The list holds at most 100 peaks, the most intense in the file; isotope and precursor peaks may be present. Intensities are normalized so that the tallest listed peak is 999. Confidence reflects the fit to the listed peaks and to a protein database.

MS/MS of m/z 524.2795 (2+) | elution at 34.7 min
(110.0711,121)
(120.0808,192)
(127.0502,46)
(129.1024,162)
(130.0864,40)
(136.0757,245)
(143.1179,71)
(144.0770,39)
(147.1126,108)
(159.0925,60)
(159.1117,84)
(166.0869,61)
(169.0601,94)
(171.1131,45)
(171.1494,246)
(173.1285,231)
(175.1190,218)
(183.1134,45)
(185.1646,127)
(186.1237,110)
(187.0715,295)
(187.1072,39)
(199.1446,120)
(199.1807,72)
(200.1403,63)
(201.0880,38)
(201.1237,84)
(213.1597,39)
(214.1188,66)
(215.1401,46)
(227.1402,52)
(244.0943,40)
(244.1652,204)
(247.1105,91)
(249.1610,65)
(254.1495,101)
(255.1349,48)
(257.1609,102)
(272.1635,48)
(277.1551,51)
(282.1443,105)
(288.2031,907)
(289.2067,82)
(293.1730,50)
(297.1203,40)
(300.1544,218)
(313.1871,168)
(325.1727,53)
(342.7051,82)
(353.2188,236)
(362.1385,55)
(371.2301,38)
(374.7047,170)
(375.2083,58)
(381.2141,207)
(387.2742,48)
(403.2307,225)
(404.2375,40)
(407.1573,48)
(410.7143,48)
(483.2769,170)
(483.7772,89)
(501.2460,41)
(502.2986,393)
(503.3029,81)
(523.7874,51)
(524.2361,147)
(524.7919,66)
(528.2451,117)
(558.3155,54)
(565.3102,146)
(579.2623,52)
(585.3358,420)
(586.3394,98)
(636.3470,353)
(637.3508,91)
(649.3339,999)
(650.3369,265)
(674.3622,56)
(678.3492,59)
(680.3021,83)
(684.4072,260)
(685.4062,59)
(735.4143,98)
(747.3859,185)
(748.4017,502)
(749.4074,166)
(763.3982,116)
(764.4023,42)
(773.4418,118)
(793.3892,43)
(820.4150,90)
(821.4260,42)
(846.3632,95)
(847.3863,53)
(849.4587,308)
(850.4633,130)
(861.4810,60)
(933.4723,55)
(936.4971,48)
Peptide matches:
1. EGLVM[+15.9949]VDIR - 99%
Formula: C44H78N12O15S
Backbone bonds with an ion: 7 of 8
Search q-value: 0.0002
Measured neutral mass: 1046.544 Da
Peak identities: 169.0601 (b2-H2O), 175.1190 (y1), 187.0715 (b2), 272.1635 (a3), 282.1443 (b3-H2O), 288.2031 (y2), 289.2067 (y2+i), 293.1730 (y5-CH4SO^2), 300.1544 (b3), 325.1727 (y5^2), 342.7051 (y6-CH4SO^2), 362.1385 (int. M[+15.9949]VD), 374.7047 (y6^2), 375.2083 (y6^2+i), 381.2141 (b4-H2O), 403.2307 (y3), 404.2375 (y3+i), 502.2986 (y4), 503.3029 (y4+i), 528.2451 (b5-H2O), 585.3358 (y5-CH4SO), 586.3394 (y5-CH4SO+i), 649.3339 (y5), 650.3369 (y5+i), 684.4072 (y6-CH4SO), 685.4062 (y6-CH4SO+i), 748.4017 (y6), 749.4074 (y6+i), 861.4810 (y7)

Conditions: The biological source of the sample is Scophthalmus maximus. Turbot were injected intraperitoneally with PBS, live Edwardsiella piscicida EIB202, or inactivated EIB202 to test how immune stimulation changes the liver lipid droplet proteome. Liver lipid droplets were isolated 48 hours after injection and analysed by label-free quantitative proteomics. Sample conditions: material: liver lipid droplets; time: 48 hours post-injection; treatment: PBS injection (control). Digestion of the proteins employed trypsin. Note that the data were acquired on Q Exactive HF with HCD fragmentation.